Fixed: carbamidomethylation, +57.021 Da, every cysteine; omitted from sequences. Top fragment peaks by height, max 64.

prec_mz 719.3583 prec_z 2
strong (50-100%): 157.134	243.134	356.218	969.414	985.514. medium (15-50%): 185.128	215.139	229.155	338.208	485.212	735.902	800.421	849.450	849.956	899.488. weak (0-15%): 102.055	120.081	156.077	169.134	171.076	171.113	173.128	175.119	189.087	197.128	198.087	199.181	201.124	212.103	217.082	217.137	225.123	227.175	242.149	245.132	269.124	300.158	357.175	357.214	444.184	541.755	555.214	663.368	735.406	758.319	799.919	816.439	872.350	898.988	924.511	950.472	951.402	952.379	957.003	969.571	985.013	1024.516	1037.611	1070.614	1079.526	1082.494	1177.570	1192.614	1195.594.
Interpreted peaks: 102.06 a1; 156.08 y1; 199.18 internal LL-CO; 212.10 internal PN; 215.14 a2; 225.12 b2-H2O; 227.18 internal LL; 243.13 b2; 338.21 b3-H2O; 356.22 b3; 444.18 y5; 485.21 y9++; 541.76 y10++; 555.21 y6-NH3; 663.37 b6-NH3; 758.32 y7; 849.45 b7-NH3; 951.40 y9-H2O; 969.41 y9; 1082.49 y10; 1177.57 y11-H2O
Peptide: ELLLPNWQGSGSH, confident, 99%
Modified residues: none | Molecular formula: C64H96N18O20 | Error: -1.9 ppm | Share of listed intensity explained: 45% | Bond coverage: 6 of 12 | Taxon: Homo sapiens

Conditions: organism=Homo sapiens. Fragmentation was done with HCD.